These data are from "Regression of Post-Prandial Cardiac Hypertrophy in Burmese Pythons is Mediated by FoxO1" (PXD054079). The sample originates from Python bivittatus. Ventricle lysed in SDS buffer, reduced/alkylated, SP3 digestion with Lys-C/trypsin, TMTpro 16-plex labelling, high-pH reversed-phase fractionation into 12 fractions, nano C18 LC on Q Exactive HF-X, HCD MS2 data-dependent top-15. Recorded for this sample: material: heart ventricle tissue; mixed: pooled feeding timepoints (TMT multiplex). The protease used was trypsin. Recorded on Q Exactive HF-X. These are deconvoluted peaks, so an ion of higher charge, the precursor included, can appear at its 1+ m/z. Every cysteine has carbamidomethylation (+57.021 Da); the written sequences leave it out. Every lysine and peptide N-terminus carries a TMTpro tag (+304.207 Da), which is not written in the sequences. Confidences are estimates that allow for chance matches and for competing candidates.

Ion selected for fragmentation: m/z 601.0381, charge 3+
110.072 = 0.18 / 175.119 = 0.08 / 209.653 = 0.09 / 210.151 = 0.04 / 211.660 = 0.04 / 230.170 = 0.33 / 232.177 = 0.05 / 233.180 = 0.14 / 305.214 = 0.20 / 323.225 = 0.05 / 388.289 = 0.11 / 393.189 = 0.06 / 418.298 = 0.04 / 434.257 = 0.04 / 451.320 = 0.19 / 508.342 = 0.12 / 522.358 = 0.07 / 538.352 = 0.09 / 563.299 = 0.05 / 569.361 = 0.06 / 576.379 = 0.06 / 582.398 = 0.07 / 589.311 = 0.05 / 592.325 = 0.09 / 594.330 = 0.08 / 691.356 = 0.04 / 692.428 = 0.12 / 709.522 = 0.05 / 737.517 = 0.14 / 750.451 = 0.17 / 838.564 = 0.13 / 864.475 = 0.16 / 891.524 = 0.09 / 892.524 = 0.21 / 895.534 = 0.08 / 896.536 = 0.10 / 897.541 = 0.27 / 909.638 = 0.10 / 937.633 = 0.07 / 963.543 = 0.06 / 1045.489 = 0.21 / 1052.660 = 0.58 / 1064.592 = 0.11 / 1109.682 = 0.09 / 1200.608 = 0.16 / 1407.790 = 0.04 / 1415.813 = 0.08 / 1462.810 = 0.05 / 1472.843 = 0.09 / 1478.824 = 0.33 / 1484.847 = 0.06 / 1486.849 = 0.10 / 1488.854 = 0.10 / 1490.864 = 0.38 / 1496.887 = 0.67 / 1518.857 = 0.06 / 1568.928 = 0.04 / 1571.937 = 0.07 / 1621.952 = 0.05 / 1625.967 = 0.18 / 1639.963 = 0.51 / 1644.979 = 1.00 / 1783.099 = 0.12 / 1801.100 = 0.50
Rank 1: KTVDGPSGK, probability 99%
Modified residues: only the fixed ones | Formula: C61[13C]21H140N14[15N]6O23 | Calculated monoisotopic mass: 1800.0927 Da | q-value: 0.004 | Taxon: Python bivittatus
Annotation: 305.214 is intact tag | 451.320 is y1 | 508.342 is y2 | 692.428 is y4 | 709.522 is a1 | 737.517 is b1 | 838.564 is b2 | 864.475 is y6 | 909.638 is a3 | 937.633 is b3 | 963.543 is y7 | 1052.660 is b4 | 1064.592 is y8 | 1109.682 is b5 | 1801.100 is parent